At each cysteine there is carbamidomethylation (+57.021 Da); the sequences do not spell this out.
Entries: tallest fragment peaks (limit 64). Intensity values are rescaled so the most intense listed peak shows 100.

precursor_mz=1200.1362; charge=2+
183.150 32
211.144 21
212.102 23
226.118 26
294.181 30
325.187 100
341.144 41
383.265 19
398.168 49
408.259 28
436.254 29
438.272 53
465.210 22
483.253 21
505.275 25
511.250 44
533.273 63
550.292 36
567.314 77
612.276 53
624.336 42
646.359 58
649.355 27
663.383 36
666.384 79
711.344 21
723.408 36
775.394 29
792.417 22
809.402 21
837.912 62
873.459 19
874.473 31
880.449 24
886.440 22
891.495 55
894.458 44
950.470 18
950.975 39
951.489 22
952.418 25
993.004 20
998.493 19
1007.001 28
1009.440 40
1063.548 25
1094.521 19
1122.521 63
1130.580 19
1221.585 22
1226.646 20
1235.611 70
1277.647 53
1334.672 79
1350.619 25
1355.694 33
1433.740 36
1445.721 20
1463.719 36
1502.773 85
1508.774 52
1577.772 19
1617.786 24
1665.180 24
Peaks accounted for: 1508.774 y14, 226.118 b3, 436.254 b5, 550.292 b6, 663.383 b7, 792.417 b8, 891.495 b9, 1226.646 b12, 1355.694 b13, 1502.773 b14, 950.470 b18++, 1007.001 b19++, 1063.548 b20++, 533.273 b6-NH3, 646.359 b7-NH3, 775.394 b8-NH3, 874.473 b9-NH3, 998.493 b19-NH3++, 408.259 a5, 325.187 int PLN, 341.144 int PNE, 383.265 int GLLV, 398.168 int PNEG, 438.272 int PLNL, 465.210 int PTHE, 511.250 int PNEGL, 567.314 int PLNLE, 612.276 int PTHEF, 624.336 int PNEGLL, 666.384 int PLNLEV, 950.975 b18++ 13C
What it could be:
#1 GPAPLNLEVPTHEFPNEGLLVVG 99%
Modifications: none
Elemental formula: C110H171N27O33
Theoretical neutral mass: 2398.2533 Da
Precursor error: +1.9 ppm
From protein: Cytochrome b-c1 complex subunit Rieske, mitochondrial (RFeSP, Q9VQ29)
Species: Drosophila melanogaster
Residues the ladder does not order: G1-A3, P4-L5, P10-H12, P15-G18, V21-G23

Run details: Sample origin: Drosophila melanogaster. The peptides result from digestion with trypsin. Peptides were fragmented with HCD and the spectra were recorded on Q Exactive HF.